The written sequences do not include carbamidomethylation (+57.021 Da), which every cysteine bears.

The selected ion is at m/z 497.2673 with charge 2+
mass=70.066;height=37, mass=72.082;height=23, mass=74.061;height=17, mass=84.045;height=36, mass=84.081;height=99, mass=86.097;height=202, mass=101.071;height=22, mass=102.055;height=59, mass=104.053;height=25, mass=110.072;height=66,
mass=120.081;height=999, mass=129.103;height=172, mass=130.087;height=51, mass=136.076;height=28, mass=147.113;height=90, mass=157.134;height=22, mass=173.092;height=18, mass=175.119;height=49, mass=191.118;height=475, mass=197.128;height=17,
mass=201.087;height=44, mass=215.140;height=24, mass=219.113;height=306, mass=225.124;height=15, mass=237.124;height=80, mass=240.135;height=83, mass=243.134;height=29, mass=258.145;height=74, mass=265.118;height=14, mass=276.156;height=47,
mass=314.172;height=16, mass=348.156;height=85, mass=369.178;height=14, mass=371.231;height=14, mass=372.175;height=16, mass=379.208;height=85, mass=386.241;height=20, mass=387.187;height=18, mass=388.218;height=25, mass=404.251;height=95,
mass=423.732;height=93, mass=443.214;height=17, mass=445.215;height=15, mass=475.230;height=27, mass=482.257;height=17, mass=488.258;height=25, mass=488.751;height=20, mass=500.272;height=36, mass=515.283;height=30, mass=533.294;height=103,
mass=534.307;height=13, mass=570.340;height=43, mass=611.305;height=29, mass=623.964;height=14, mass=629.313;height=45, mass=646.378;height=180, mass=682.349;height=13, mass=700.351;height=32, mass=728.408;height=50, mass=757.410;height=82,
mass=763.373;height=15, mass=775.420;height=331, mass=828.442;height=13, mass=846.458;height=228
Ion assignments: 147.11: y_1, 276.16: y_2, 404.25: y_3, 533.29: y_4, 646.38: y_5, 775.42: y_6, 388.22: y_6++, 846.46: y_7, 423.73: y_7++, 219.11: b_2, 348.16: b_3, 129.10: y_1-H2O, 130.09: y_1-NH3, 258.15: y_2-H2O, 386.24: y_3-H2O, 515.28: y_4-H2O, 757.41: y_6-H2O, 379.21: y_6-H2O++, 828.44: y_7-H2O, 191.12: a_2, 488.26: parent-H2O++, 488.75: parent-NH3++, 173.09: internal AE-CO, 201.09: internal AE, 215.14: internal EL-CO, 225.12: internal EL-H2O, 243.13: internal EL, 314.17: internal AEL, 369.18: internal EKE-H2O, 371.23: internal LEK, 372.18: internal ELE, 387.19: internal EKE, 443.21: internal AELE, 500.27: internal ELEK, 84.05: immonium E-H2O, 84.08: immonium K-NH3, 86.10: immonium L/I, 102.06: immonium E, 120.08: immonium F
Ranked matches: {"FAELEKEK": "very strong, 99%"}
Chemical formula: C45H72N10O15 | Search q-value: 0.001 | From protein: Large ribosomal subunit protein uL15 (RpL27A, P41092) | Protein positions: 88-95 | Protein's organism: Drosophila melanogaster | Observed mass: 992.520 Da | Order taken from the database: none

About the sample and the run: Source organism: Drosophila melanogaster. Larval homogenates in DDM lysis buffer; anti-GFP MicroBead pull-down; on-column reduction, alkylation and trypsin/LysC digestion; nano-RP C18 LC, 60 min gradient; Q Exactive Plus Orbitrap with HCD; label-free quantification. Sample details: material: third instar larvae; genotype: mef2-Gal4 > UAS-Nep4A::roGFP (muscle overexpression of GFP-tagged Nep4); treatment: bait: Nep4A::roGFP; extract: anti-GFP pull-down, on-bead tryptic digest. The protein sample was treated with trypsin for digestion.